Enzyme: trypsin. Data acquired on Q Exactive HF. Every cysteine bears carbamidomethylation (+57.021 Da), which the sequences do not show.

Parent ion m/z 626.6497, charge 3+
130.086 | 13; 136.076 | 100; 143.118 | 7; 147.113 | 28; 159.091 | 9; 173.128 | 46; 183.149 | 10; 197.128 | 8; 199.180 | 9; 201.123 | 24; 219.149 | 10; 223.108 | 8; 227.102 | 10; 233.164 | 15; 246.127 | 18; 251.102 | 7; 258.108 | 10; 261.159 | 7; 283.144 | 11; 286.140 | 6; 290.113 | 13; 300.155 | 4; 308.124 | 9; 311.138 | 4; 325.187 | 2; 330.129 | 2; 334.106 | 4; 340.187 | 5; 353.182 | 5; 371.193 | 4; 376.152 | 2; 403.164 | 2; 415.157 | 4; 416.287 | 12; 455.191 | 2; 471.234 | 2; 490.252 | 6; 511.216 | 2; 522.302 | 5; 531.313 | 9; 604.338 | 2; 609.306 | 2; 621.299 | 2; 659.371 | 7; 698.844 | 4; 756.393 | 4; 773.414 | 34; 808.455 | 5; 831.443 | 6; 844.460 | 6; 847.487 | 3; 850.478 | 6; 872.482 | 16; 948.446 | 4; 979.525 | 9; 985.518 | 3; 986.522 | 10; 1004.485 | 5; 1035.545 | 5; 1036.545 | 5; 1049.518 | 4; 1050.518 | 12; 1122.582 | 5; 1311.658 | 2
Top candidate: GSYFLSTSYVNQDGIVK (99%)
Modified residues: none
Elemental formula: C85H128N20O28
Calculated monoisotopic mass: 1876.9207 Da
Intensity explained: 64%
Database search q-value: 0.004
Measured neutral mass: 1876.927 Da
Explained peaks:
y1-17	130.086
imm. Y	136.076
y1	147.113
int(LS-28)	173.128
int(LS)	201.123
int(SY-28)	223.108
int(FL-28)	233.164
int(SY)	251.102
int(FL)	261.159
int(YF-28)	283.144
int(DGI)	286.140
b3-18	290.113
b3	308.124
int(YF)	311.138
int(NQDG)	415.157
y4	416.287
b4	455.191
y5	531.313
y6	659.371
y7-17	756.393
y7	773.414
y8	872.482
y9	1035.545
y9 isotope	1036.545
y10	1122.582